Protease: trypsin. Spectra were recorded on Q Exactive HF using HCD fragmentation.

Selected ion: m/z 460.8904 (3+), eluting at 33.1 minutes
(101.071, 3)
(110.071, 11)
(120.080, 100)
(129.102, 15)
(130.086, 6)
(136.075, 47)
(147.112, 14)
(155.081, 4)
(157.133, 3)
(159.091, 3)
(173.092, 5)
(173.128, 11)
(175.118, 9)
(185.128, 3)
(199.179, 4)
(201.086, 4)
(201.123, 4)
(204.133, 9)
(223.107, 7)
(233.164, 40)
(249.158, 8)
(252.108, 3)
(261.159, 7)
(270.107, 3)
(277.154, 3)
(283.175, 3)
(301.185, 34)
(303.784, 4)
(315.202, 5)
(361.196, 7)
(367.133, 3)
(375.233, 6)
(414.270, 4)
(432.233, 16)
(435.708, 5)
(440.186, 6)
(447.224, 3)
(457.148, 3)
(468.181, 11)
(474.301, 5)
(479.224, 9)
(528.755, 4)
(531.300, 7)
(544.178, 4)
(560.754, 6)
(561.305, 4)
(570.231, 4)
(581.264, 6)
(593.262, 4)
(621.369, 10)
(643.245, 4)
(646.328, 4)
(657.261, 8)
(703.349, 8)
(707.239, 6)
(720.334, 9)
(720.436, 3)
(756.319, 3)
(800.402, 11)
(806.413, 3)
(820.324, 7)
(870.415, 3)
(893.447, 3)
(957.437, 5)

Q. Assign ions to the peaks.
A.
  110.071 immonium H
  120.080 immonium F
  129.102 y1-H2O+
  130.086 y1-NH3+
  136.075 immonium Y
  147.112 y1+
  155.081 internal PG
  204.133 y2+
  233.164 a2+
  249.158 internal LY-CO
  261.159 b2+
  277.154 internal LY
  283.175 y3-H2O+
  301.185 y3+
  414.270 y4+
  435.708 y8++
  447.224 y9-CH4SO++
  457.148 internal DGHM[Oxidation]
  479.224 y9++
  528.755 y10-CH4SO++
  560.754 y10++
  561.305 y5+
  806.413 y8-CH4SO+
  870.415 y8+
  893.447 y9-CH4SO+
  957.437 y9+

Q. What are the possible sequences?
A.
1) FLYSDGHM[Oxidation]IPGK (0.99)

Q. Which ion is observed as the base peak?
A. The peak at m/z 120.080 is immonium F: the immonium ion of phenylalanine.